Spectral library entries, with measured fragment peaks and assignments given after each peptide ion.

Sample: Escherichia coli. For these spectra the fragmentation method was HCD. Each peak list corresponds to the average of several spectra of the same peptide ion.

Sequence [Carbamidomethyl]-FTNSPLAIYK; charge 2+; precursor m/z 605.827
- 84.046 89
- 84.082 63 imm K-17
- 86.098 295 imm L/I
- 101.072 43
- 102.056 62
- 103.056 26
- 110.073 66
- 120.082 565 imm F
- 129.104 112 y1-18
- 130.087 55 y1-17
- 132.082 152
- 136.077 149 imm Y
- 143.119 82
- 147.114 107 y1
- 175.121 32
- 177.104 999 a1
- 183.115 35
- 183.151 28 int PL-28
- 185.094 27 int SP
- 204.136 29
- 211.146 29 int PL
- 213.249 42
- 215.120 30
- 217.136 92
- 233.130 239
- 245.130 64
- 260.141 77
- 261.125 173
- 267.118 31
- 270.147 32
- 278.152 90 a2
- 282.184 73 int PLA
- 287.148 54
- 288.133 43 b2-18
- 306.147 42 b2
- 310.179 129 y2
- 328.167 32
- 346.178 29
- 367.273 29
- 369.217 42 int SPLA
- 395.269 44 int PLAI
- 423.263 67 y3
- 466.234 29
- 475.222 35
- 483.258 53
- 494.303 53 y4
- 501.269 46
- 507.224 29 b4
- 523.256 26
- 545.289 33
- 596.343 43
- 600.339 33
- 680.358 111
- 704.438 130 y6
- 708.353 152
- 791.477 64 y7
- 792.466 29
- 827.422 58
- 855.426 55
- 887.467 26
- 888.482 40 y8-17
- 905.516 149 y8
- 984.503 52
- 1006.563 70 y9
Conf.: 0.99

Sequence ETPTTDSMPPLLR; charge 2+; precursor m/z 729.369
- 129.102 118
- 136.076 70
- 140.070 72
- 157.133 99
- 171.113 274
- 175.119 245 y1
- 181.097 93
- 185.092 107
- 185.129 139
- 185.165 712
- 187.071 62
- 187.145 62
- 203.102 137 a2
- 213.087 83 b2-18
- 213.160 999
- 230.077 80
- 231.097 89 b2
- 242.150 87
- 244.165 128
- 258.108 92
- 264.134 60
- 282.145 136
- 286.139 63
- 326.243 321
- 339.202 71
- 341.217 58
- 357.176 84
- 371.192 99
- 415.182 194 int PTTD
- 470.263 72
- 484.204 65
- 494.224 62
- 498.341 77 y4
- 502.214 67 int PTTDS
- 571.358 166
- 572.360 191
- 575.318 137
- 584.348 58
- 595.392 959 y5
- 596.311 81
- 605.323 61 y11-18(2+)
- 614.323 365 y11(2+)
- 672.404 93
- 673.407 132
- 726.434 144 y6
- 773.450 244
- 774.453 441
- 813.464 305 y7
- 872.521 159
- 873.523 289
- 928.491 264 y8
- 1002.565 106
- 1003.567 125
- 1016.560 60
- 1029.538 350 y9
- 1058.584 112
- 1059.586 400
- 1060.588 588
- 1129.625 91
- 1130.608 406
- 1131.620 539
- 1227.642 170 y11
- 1243.708 115
- 1244.710 314
Conf.: 0.99

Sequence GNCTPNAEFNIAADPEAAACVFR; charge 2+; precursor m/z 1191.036
- 172.072 28 b2
- 173.722 24
- 175.119 68 y1
- 197.127 28
- 200.104 28
- 210.135 27
- 212.103 79 int PN
- 275.082 38 b3
- 283.141 135 int PNA
- 409.594 32
- 412.183 154 int PNAE
- 436.629 37
- 502.931 42
- 508.252 33
- 524.268 51 y4
- 559.257 41 int PNAEF
- 591.276 43
- 595.299 41 y5
- 724.099 42
- 737.377 68 y7
- 786.386 65
- 946.465 46 y9-17
- 963.472 999 y9
- 963.658 70
- 1013.490 153
- 1078.495 163 y10
- 1079.517 62
- 1149.540 152 y11
- 1220.580 385 y12
- 1222.565 62
- 1334.667 66
- 1391.790 44
- 1428.770 50
- 1447.694 133 y14
- 1594.767 168 y15
- 1681.324 48
- 1723.832 53 y16
- 1724.828 131
- 2006.937 117
Conf.: 0.99

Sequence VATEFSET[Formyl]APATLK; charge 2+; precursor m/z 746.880
- 110.072 281
- 120.081 485 imm F
- 129.066 58
- 129.102 492 y1-18
- 130.086 235 y1-17
- 136.076 330
- 141.102 73
- 143.118 539 a2
- 147.113 407 y1
- 155.082 139 int AT-18
- 157.133 53
- 158.092 49
- 169.133 54
- 171.113 744 b2
- 173.092 164 int AT
- 173.129 73
- 175.119 345
- 185.092 93
- 185.128 80
- 185.165 61
- 187.144 174 int TL-28
- 197.128 68 int TL-18
- 200.139 59
- 201.124 195
- 203.103 409 int TE-28
- 213.087 179 int TE-18
- 215.139 102 int TL
- 226.118 79
- 228.134 100
- 231.097 539 int TE
- 242.150 91
- 244.092 61
- 252.134 142 int PAT-18
- 254.150 370 b3-18
- 260.197 149 y2
- 270.145 156 int PAT
- 272.160 262 b3
- 284.124 219 int ATE-18
- 288.202 100
- 302.134 108 int ATE
- 357.176 109
- 360.155 68 int TEF-18
- 361.245 167 y3
- 378.166 119 int TEF
- 383.190 174 b4-18
- 529.336 791 y5
- 530.256 69 b5-18
- 600.373 169 y6
- 711.404 342 y7-18
- 858.457 386 y8
- 945.489 999 y9
- 1074.544 79 y10-18
- 1092.557 712 y10
- 1221.601 140 y11
- 1322.648 91 y12
Conf.: 0.85
Next best: VATEFS[Formyl]ETAPATLK (confidence 0.15)